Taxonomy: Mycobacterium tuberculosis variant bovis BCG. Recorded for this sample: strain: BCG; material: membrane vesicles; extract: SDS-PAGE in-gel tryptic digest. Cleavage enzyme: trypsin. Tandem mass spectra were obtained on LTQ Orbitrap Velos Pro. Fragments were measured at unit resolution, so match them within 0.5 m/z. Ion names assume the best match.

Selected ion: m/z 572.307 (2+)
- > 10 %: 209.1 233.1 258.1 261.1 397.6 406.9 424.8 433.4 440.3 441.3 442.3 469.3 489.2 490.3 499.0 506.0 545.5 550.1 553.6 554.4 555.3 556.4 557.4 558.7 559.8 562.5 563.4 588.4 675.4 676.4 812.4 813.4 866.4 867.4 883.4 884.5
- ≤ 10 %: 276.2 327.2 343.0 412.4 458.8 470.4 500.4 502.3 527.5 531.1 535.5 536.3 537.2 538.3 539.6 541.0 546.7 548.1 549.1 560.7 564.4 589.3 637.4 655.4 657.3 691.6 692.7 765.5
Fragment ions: y3 +WQR at 489.2; y4 +V at 588.4; y5 +S at 675.4; y6 +H at 812.4; y6^2 at 406.9; y7 +A at 883.4; y7^2 at 442.3; y8^2 +I at 499.0; b2 +FI at 261.1; b4 +AH at 469.3; b6 +SV at 655.4; y5-18 at 657.3; y7-17 at 866.4; b6-18 at 637.4; a2 at 233.1; p-18^2 at 563.4; y4 iso1 at 589.3; y5 iso1 at 676.4; y6 iso1 at 813.4; y7-17 iso1 at 867.4; y7 iso1 at 884.5
Best hit: FIAHSVWQR (confident, 99%)
Modifications: none; Monoisotopic mass: 1142.5985 Da; Share of listed intensity explained: 53%; Cleavage: one end was not made by the enzyme; Order taken from the database: W7-R9